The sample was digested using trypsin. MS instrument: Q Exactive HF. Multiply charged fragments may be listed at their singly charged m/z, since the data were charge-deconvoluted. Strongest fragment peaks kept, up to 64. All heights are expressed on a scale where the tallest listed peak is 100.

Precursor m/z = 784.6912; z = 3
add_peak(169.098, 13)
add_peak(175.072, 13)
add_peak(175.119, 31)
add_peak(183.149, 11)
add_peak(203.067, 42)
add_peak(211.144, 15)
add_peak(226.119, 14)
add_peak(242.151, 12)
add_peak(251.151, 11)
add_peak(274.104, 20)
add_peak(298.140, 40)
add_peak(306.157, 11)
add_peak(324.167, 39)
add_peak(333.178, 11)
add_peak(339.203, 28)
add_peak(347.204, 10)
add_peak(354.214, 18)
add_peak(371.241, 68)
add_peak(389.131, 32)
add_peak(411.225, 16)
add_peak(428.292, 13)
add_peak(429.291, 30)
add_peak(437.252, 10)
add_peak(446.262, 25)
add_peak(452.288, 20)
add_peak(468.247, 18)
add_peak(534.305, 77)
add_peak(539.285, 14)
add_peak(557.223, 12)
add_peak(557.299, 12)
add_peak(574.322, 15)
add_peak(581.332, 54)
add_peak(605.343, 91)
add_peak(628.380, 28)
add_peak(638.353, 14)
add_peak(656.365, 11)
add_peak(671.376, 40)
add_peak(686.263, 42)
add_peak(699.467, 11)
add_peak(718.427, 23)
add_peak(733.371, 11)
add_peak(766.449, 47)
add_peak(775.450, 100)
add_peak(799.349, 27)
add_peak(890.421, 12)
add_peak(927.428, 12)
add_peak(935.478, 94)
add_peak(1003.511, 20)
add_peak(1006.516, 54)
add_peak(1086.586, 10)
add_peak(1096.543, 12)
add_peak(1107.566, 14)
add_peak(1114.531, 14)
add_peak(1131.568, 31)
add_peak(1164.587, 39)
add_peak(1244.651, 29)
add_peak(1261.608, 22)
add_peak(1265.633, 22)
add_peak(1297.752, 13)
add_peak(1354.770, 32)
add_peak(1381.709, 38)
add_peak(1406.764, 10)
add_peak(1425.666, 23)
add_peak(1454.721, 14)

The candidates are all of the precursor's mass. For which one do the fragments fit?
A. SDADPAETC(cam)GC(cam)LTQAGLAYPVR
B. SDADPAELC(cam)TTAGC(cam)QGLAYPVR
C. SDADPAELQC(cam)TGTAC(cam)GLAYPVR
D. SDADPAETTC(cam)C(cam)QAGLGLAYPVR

Answer: C
Totals of matched b and y ions: 11 for A, 12 for B, 19 for C and 11 for D.

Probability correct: 99%
Labelled peaks:
175.119  y1
371.241  y3
534.305  y4
605.343  y5
718.427  y6
775.450  y7
935.478  y8
468.247  y8^2
1006.516  y9
1107.566  y10
1164.587  y11
1265.633  y12
1425.666  y13
203.067  b2
274.104  b3
389.131  b4
557.223  b6
686.263  b7
799.349  b8
354.214  y3-NH3
175.072  a2
169.098  int(PA)
242.151  int(LQ)
298.140  int(PAE)
411.225  int(PAEL)
539.285  int(PAELQ)